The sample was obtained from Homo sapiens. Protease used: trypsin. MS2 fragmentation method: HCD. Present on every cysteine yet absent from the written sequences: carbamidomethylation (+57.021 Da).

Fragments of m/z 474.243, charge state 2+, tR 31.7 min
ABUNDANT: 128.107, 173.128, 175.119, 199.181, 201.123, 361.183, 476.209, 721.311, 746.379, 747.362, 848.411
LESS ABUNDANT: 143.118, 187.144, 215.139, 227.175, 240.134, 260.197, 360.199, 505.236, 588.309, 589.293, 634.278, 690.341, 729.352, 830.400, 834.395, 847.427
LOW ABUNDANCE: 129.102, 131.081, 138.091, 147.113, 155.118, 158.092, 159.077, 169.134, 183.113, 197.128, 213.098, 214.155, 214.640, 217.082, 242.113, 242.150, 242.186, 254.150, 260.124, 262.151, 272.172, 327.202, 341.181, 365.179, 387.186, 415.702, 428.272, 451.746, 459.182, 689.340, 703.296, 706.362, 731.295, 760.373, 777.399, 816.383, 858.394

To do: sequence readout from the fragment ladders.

Converting the precursor at m/z 474.243 (2+) to neutral mass gives 946.471 Da.

Start at 19.018 (water plus a proton) and follow the y series from the C-terminus:
y1 175.119: +156.101 = R
y 361.183: +186.064 = a gap (could be W, or A + D, or E + G, in either order)
y 476.209: +115.026 = D
y 589.293: +113.084 = L/I
y 690.341: +101.048 = T
y 747.362: +57.021 = G
y 848.411: +101.049 = T
Beyond the last y ion, up to the whole peptide (MH+): 99.07 = V

The steps fix VTGTLD{186.064}R, where a mass stands for residues that they leave open. Leu and Ile weigh the same, so both are written L.

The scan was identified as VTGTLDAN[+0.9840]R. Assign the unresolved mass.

186.064: AN[+0.9840], 186.064 by calculation
Whole peptide: calculated 946.472 Da, measured 946.471.

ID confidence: 99%
Labelled peaks: internal-TG-CO (131.081), y1-NH3 (158.092), internal-TG (159.077), a2 (173.128), y1 (175.119), b2-H2O (183.113), internal-TL-CO (187.144), internal-TL-H2O (197.128), b2 (201.123), internal-TL (215.139), b3-H2O (240.134), internal-TGT-H2O (242.113), internal-TGT (260.124), b4-H2O (341.181), y3 (361.183), y7-H2O 2+ (365.179), internal-GTLD (387.186), y8-H2O 2+ (415.702), y4-NH3 (459.182), y4 (476.209), y5 (589.293), y6 (690.341), y7-H2O (729.352), y7 (747.362), y8-H2O (830.400), y8 (848.411)